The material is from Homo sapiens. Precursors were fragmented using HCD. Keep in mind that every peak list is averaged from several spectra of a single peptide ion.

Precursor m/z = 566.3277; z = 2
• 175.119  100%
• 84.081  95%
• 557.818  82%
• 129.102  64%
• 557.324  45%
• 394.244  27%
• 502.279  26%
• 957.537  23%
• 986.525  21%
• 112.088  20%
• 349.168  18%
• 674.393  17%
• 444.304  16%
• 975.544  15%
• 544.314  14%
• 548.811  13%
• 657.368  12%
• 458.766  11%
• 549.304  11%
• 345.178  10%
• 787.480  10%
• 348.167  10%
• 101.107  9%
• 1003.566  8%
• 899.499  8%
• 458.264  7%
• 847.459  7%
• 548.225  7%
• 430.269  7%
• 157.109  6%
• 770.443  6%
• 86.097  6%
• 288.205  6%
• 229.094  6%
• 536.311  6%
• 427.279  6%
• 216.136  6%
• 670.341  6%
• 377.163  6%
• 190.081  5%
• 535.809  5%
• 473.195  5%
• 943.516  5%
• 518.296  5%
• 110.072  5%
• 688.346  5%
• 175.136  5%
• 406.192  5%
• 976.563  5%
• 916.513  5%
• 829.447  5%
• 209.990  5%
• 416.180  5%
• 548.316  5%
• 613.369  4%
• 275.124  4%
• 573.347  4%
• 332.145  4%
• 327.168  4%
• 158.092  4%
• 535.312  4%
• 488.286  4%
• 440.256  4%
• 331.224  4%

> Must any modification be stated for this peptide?
The answer is no.

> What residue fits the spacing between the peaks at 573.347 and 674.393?
Between the peaks lies a gap of 101.046, matching threonine (T), for which the residue mass is 101.048.

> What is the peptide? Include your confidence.
* KSEITELRR (0.99)

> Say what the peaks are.
175.119 y1, 84.081 Imm-K-NH3, 557.818 prec-NH3^2+, 557.324 prec-H2O^2+, 394.244 y6^2+, 502.279 y8^2+, 957.537 b8, 986.525 y8-NH3, 112.088 Imm-R-NH3, 674.393 y5, 444.304 y3, 657.368 y5-NH3, 458.766 y7^2+, 345.178 b3, 787.480 y6, 101.107 a1, 1003.566 y8, 899.499 y7-NH3, 458.264 b4, 430.269 a4, 157.109 y1-H2O, 770.443 y6-NH3, 86.097 Imm-L/I, 427.279 y3-NH3, 216.136 b2, 670.341 b6-H2O, 688.346 b6, 916.513 y7, 573.347 y4, 327.168 b3-H2O, 158.092 y1-NH3, 440.256 b4-H2O, 331.224 y2

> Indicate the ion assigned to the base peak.
m/z 175.119 represents y1, namely the last residue (R), charge 1+.

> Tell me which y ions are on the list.
y1, y2, y3, y4, y5, y6, y7 and y8.

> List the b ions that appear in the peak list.
b2, b3, b4, b6 and b8.